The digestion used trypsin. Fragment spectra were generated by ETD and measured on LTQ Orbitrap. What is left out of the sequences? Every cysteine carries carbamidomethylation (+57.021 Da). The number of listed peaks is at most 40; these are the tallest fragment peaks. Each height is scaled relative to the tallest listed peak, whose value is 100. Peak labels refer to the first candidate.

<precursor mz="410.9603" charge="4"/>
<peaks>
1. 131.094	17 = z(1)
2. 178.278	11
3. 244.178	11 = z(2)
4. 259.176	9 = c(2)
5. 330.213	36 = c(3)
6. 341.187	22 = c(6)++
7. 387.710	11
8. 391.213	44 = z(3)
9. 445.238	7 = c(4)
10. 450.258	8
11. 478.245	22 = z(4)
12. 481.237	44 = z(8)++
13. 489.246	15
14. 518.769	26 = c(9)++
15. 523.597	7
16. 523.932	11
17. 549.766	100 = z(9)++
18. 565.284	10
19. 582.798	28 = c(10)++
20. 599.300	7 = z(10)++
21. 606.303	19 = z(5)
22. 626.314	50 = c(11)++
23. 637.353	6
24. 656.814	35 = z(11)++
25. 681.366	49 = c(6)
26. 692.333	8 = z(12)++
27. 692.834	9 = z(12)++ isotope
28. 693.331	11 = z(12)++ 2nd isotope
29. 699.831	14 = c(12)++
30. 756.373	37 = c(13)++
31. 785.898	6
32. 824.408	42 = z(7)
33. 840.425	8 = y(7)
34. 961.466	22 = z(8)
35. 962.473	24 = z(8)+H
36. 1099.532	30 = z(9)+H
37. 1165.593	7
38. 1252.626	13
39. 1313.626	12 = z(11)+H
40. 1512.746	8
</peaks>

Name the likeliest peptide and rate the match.
QIADVHHAFQSM[+15.9949]IK (99%)

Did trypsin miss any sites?
Missed cleavages: none.